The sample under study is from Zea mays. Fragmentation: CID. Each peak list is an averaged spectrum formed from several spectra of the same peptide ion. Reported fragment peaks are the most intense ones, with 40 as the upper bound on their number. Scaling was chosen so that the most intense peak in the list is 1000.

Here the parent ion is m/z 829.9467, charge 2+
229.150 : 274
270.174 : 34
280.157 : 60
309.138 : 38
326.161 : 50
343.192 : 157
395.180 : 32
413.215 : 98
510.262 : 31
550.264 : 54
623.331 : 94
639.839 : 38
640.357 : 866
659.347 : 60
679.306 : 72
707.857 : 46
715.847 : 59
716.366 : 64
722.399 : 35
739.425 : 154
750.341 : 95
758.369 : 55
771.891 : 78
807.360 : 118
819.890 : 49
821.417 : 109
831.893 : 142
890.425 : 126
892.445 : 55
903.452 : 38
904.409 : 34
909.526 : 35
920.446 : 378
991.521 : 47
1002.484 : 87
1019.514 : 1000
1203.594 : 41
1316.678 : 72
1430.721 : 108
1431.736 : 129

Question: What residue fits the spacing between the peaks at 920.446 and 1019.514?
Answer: The difference is 99.068, which corresponds to valine (V), residue mass 99.068.

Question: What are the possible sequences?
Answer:
1) GHLNQEAGLVPSLNPL (confidence 0.99)

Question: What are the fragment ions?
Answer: 229.150 y2, 270.174 internal-GLV, 343.192 y3, 395.180 b8-H2O++, 510.262 b10++, 550.264 b5, 623.331 y6-NH3, 640.357 y6, 679.306 b6, 722.399 y7-NH3, 739.425 y7, 750.341 b7, 807.360 b8, 821.417 p-NH3++, 892.445 a9, 909.526 y9, 920.446 b9, 991.521 a10, 1002.484 b10-NH3, 1019.514 b10, 1203.594 b12, 1316.678 b13, 1430.721 b14, 1431.736 b14 isotope

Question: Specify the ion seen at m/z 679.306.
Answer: The ion b6 gives the peak at m/z 679.306; it corresponds to the first 6 residues (GHLNQE), charge 1+.

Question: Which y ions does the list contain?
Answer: y2, y3, y6, y7 and y9.

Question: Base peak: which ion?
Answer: The peak at m/z 1019.514 is b10: the first 10 residues (GHLNQEAGLV), charge 1+.

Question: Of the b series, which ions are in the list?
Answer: b5, b6, b7, b8, b9, b10, b12, b13 and b14.